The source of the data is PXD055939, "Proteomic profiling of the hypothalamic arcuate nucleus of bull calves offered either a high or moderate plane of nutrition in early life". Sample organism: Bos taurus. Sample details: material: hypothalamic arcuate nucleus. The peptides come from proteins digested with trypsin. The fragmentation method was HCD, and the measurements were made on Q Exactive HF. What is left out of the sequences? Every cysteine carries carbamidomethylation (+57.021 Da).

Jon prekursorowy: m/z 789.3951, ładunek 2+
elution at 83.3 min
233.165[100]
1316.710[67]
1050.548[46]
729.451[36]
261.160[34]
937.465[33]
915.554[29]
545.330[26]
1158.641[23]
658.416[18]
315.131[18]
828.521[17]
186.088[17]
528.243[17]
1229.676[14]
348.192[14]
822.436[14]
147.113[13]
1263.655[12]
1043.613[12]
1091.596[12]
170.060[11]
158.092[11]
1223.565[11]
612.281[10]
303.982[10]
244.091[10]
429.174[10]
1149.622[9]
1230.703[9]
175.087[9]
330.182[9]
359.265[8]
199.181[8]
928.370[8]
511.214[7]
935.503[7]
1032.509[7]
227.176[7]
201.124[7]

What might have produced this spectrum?
NAENVIDSFQEIAK (0.99)

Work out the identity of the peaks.
147.113 y1 | 158.092 a2 | 186.088 b2 | 201.124 y2-NH3 | 315.131 b3 | 429.174 b4 | 511.214 b5-NH3 | 528.243 b5 | 822.436 y7 | 937.465 y8 | 1050.548 y9 | 1149.622 y10 | 1263.655 y11
Probably co-isolated: FISADQSVALGELVK/2 at m/z 788.93, with 261.160 b2 | 348.192 b3 | 359.265 y3 | 545.330 y5 | 658.416 y6 | 729.451 y7 | 828.521 y8 | 915.554 y9 | 1043.613 y10 | 1158.641 y11 | 1229.676 y12 | 1316.710 y13